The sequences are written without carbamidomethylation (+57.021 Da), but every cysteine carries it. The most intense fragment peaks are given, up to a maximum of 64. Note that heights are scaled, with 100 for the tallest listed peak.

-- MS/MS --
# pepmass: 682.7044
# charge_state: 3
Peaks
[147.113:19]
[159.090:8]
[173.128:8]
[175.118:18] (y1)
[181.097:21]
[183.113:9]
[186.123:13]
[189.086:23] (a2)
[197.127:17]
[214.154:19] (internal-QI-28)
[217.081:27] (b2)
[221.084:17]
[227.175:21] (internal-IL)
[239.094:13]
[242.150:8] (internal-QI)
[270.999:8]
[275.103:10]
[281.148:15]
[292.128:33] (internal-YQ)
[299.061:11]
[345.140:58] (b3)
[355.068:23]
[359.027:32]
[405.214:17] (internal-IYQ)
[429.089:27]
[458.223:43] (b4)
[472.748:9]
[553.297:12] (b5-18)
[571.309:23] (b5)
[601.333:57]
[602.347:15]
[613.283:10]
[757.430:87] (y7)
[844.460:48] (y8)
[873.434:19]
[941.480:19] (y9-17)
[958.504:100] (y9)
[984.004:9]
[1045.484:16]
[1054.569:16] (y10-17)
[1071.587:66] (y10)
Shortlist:
#1 SEQILIYQLNSGVNAQIR [99%]
Mods: none
Molecular formula: C89H148N26O29
Calculated mass: 2045.0906 Da
Intensity explained: 62%
Cleavages seen: 9 of 17
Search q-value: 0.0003
Protein: Endonuclease/Exonuclease/phosphatase family protein (SAMN05444388_104172, A0A1M5MGS0)
Order taken from the database: S1-E2, I6-Q8, G12-I17

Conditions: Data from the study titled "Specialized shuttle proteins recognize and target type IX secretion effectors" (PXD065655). Sampled organism(s): Flavobacterium johnsoniae. The study asks which PorP/SprF-like shuttle proteins recognize Type B C-terminal domains (CTDs) of type IX secretion substrates in Flavobacterium johnsoniae. Strains producing sfGFP fused to various CTDs, or periplasmic sfGFP as a control, were cross-linked and anti-GFP pull-downs were analysed by label-free quantitative proteomics, with three biological replicates each injected three times. Sample details: strain: CJ1827 (streptomycin-resistant derivative of ATCC 17061); material: cell lysate; medium: Casitone Yeast Extract (CYE); extract: anti-GFP co-immunoprecipitation after DSSO cross-linking. Proteolysis: trypsin. Which instrument? Q Exactive Plus. Note that fragments of known charge are reported as if singly charged.